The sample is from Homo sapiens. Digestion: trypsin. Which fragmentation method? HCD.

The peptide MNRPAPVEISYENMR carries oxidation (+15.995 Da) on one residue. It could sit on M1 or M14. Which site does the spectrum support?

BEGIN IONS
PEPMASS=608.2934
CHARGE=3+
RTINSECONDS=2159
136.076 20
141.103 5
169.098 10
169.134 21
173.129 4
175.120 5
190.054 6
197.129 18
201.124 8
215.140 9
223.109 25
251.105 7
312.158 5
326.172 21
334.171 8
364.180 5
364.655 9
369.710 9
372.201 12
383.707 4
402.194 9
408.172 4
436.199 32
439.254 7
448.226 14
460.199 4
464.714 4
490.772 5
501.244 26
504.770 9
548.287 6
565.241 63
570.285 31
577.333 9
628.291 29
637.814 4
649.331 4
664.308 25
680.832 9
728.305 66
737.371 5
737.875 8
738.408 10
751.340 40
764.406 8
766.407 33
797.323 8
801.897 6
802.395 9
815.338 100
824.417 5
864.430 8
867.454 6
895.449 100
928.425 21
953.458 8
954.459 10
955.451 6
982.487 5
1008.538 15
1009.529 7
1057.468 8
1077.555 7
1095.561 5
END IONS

MNRPAPVEISYENM[Oxidation]R, with M14 as the site. For y5 at 728.305, y6 at 815.338 and b8 at 895.449, M14 gives a match and placement on M1 gives none.

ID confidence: 0.99
Fragment assignments: imm Y (136.08); int PA-CO (141.10); int PA (169.10); int PV-CO (169.13); int IS-CO (173.13); y1 (175.12); int PV (197.13); int IS (201.12); int SY-CO (223.11); int SY (251.11); int PVE (326.17); b6^2+ (334.17); y5^2+ (364.66); y3-CH4SO (372.20); b7^2+ (383.71); b3 (402.19); y6^2+ (408.17); y3 (436.20); int PVEI (439.25); b8^2+ (448.23); y7^2+ (464.71); y4-CH4SO (501.24); b9^2+ (504.77); b10^2+ (548.29); y4 (565.24); b5 (570.29); b6-H2O (649.33); y5-CH4SO (664.31); y5 (728.31); a7 (738.41); y6-CH4SO (751.34); b7 (766.41); y6-H2O (797.32); y6 (815.34); y7-CH4SO (864.43); a8 (867.45); b8 (895.45); y7 (928.43); b9 (1008.54); y8 (1057.47); b10-H2O (1077.56); b10 (1095.56)